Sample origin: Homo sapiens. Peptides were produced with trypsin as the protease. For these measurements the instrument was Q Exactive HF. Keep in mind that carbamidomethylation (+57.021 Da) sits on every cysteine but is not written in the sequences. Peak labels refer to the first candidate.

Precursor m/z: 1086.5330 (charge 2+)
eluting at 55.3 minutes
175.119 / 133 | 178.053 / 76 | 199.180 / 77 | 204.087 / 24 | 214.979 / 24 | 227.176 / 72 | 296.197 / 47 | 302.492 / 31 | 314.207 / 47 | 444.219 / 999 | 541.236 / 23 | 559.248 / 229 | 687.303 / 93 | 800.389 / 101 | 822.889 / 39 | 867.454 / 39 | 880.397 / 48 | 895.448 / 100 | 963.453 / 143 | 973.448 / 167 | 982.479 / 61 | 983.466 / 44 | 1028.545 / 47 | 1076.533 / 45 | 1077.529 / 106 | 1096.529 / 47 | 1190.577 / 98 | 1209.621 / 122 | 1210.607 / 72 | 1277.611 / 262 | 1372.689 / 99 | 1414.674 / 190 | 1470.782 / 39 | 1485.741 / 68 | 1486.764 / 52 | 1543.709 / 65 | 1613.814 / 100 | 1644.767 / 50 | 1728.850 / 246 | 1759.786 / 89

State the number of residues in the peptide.
It has 19 residues.

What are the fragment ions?
175.119	y1
199.180	a2
227.176	b2
296.197	b3-H2O
314.207	b3
444.219	y4
541.236	y5-H2O
559.248	y5
687.303	y6
800.389	y7
822.889	y14 2+
867.454	a8
880.397	y15 2+
895.448	b8
963.453	y8
973.448	y17 2+
982.479	b9
1076.533	y9
1077.529	precursor-H2O 2+
1096.529	b10
1190.577	y10
1209.621	b11
1277.611	y11
1372.689	b12
1414.674	y12
1485.741	b13
1543.709	y13
1613.814	b14
1644.767	y14
1728.850	b15
1759.786	y15

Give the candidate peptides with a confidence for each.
{"LISVDTEHSNIYLQN[+0.9840]GPDR": 0.99}

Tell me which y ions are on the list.
y1, y4, y5, y6, y7, y8, y9, y10, y11, y12, y13, y14, y15 and y17.

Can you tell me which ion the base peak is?
At m/z 444.219: y4, corresponding to the last 4 residues (GPDR), charge 1+.

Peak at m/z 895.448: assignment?
Peak m/z 895.448 -> b8: the first 8 residues (LISVDTEH), charge 1+.

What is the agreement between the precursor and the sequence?
The calculated m/z equals 1086.5320; accordingly, the error equals +0.9 ppm.